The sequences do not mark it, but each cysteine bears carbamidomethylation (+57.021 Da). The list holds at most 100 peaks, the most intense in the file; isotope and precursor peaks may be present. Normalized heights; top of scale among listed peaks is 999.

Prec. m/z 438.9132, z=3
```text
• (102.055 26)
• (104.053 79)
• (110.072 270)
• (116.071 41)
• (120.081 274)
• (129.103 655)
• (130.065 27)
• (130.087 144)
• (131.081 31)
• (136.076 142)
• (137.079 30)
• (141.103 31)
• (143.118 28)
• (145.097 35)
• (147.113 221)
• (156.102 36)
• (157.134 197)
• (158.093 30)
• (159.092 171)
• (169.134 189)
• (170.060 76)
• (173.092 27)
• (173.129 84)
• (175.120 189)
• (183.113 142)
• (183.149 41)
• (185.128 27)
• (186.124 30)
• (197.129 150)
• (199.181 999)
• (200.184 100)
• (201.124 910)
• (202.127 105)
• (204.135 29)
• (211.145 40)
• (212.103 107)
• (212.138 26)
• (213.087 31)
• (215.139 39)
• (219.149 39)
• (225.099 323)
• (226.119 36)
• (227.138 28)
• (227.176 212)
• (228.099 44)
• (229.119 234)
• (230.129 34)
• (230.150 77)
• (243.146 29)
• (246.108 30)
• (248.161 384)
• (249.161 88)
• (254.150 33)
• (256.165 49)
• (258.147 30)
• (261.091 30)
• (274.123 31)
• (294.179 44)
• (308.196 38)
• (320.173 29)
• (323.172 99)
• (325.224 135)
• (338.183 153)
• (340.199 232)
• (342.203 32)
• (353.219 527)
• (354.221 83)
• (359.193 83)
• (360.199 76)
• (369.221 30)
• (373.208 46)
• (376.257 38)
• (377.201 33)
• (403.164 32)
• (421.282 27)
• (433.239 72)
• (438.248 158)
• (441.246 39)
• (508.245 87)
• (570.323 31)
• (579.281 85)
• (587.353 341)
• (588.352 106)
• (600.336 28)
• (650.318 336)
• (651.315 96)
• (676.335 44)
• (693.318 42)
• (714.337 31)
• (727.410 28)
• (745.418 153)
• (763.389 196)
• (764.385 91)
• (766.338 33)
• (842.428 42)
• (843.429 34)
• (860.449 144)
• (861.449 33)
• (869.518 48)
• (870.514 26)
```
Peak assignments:
- 147.113: y1 +K
- 248.161: y2 +T
- 376.257: y3 +K
- 587.353: y5 +PN
- 294.179: y5(2+)
- 745.418: y7 +GT
- 860.449: y8 +D
- 227.176: b2 +LI
- 342.203: b3 +D
- 129.103: y1-18
- 130.087: y1-17
- 230.150: y2-18
- 116.071: y2-17(2+)
- 727.410: y7-18
- 199.181: a2
- 433.239: p-17(3+)
- 340.199: int(PNK)
- 441.246: int(TPNK)
- 200.184: a2 isotope
- 588.352: y5 isotope
- 861.449: y8 isotope
Proposed sequence: LIDLDGTPNKTK (0.99)
Mods: none
Cleavages seen: 8 of 11
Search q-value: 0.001
Organism: Neurospora crassa
Specificity: one end was not made by the enzyme

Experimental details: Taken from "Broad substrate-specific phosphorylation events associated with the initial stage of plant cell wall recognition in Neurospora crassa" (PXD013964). Source organism: Neurospora crassa. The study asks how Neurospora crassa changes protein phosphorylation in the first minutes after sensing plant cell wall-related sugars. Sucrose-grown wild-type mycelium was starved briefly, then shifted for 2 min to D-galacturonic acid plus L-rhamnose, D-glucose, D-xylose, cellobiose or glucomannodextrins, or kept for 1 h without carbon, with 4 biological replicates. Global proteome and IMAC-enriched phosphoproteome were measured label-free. The protease here was trypsin. The spectra were recorded on Q Exactive.